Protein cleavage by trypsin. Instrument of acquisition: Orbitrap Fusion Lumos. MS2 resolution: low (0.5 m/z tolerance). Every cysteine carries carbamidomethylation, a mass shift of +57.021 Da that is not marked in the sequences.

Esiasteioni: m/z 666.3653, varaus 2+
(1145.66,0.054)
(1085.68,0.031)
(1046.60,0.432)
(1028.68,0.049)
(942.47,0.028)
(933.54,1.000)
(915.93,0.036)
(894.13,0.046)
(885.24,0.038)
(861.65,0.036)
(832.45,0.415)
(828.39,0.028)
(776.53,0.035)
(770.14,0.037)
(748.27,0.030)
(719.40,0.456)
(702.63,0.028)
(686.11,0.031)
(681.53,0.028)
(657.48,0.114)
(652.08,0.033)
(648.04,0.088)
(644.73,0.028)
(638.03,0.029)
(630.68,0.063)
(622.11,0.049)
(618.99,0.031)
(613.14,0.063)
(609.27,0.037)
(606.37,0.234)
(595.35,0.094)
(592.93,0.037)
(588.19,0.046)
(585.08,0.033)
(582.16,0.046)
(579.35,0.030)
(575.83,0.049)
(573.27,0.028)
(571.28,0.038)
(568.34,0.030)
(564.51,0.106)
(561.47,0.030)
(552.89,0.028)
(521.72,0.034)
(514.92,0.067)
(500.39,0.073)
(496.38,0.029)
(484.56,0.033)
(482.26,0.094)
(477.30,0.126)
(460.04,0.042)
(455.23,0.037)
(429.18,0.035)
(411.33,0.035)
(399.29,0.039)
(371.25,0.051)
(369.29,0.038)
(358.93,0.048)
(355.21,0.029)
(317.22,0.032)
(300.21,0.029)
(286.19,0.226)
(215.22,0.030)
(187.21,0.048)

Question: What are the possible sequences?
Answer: {"ADVLTLLECGIK": "99%"}

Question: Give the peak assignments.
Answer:
317.22 → y3
477.30 → y4
606.37 → y5
719.40 → y6
832.45 → y7
933.54 → y8
1046.60 → y9
1145.66 → y10
187.21 → b2
286.19 → b3
399.29 → b4
500.39 → b5
300.21 → y3-NH3
1028.68 → y9-H2O
564.51 → y10-H2O++
482.26 → b5-H2O
595.35 → b6-H2O
371.25 → a4
657.48 → parent-H2O++